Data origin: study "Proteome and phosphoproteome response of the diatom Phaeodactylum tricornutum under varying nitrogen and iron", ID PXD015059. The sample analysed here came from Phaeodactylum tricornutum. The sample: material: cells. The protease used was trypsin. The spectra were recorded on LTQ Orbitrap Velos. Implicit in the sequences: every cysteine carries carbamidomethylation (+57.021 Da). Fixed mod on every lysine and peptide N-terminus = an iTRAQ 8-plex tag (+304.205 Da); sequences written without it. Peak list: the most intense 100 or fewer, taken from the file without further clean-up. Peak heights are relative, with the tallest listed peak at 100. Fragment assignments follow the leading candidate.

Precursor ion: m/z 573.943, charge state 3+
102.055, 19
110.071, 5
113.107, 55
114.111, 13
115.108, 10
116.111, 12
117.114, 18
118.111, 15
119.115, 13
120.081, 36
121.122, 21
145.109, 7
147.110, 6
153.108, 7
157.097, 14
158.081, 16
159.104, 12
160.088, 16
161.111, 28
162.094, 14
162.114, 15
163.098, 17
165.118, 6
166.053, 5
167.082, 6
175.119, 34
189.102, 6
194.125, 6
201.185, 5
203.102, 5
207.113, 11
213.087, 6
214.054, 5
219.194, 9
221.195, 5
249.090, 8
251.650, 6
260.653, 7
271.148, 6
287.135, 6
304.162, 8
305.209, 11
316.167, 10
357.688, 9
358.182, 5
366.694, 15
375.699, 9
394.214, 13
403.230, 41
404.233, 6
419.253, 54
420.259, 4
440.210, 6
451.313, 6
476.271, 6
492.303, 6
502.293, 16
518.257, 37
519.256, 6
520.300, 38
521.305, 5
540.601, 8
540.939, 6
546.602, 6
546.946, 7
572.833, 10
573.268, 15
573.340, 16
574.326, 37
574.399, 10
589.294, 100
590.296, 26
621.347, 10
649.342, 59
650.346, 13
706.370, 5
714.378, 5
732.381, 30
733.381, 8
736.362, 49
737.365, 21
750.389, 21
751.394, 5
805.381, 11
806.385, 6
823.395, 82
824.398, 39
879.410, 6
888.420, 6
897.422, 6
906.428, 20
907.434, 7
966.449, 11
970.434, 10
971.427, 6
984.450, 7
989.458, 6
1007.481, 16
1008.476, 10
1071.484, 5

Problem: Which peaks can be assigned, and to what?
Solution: 102.055 -> immonium E | 113.107 -> reporter | 114.111 -> reporter | 115.108 -> reporter | 116.111 -> reporter | 117.114 -> reporter | 118.111 -> reporter | 119.115 -> reporter | 121.122 -> reporter | 175.119 -> y1 | 249.090 -> internal-TM[+15.9949] | 287.135 -> y2-NH3 | 304.162 -> y2 | 403.230 -> y3 | 404.233 -> y3 isotope | 419.253 -> b1 | 420.259 -> b1 isotope | 492.303 -> a2 | 502.293 -> b2-H2O | 518.257 -> y4 | 519.256 -> y4 isotope | 520.300 -> b2 | 521.305 -> b2 isotope | 589.294 -> y5 | 590.296 -> y5 isotope | 621.347 -> a3 | 649.342 -> b3 | 650.346 -> b3 isotope | 732.381 -> b4-H2O | 733.381 -> b4-H2O isotope | 736.362 -> y6 | 737.365 -> y6 isotope | 750.389 -> b4 | 751.394 -> b4 isotope | 805.381 -> y7-H2O | 806.385 -> y7-H2O isotope | 823.395 -> y7 | 824.398 -> y7 isotope | 879.410 -> b5-H2O | 897.422 -> b5 | 906.428 -> y8-CH4SO | 907.434 -> y8-CH4SO isotope | 966.449 -> b6-H2O | 970.434 -> y8 | 984.450 -> b6 | 1007.481 -> y9-CH4SO | 1008.476 -> y9-CH4SO isotope | 1071.484 -> y9

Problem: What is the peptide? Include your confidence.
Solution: NTETM[+15.9949]SFADVER
Est. probability: 0.99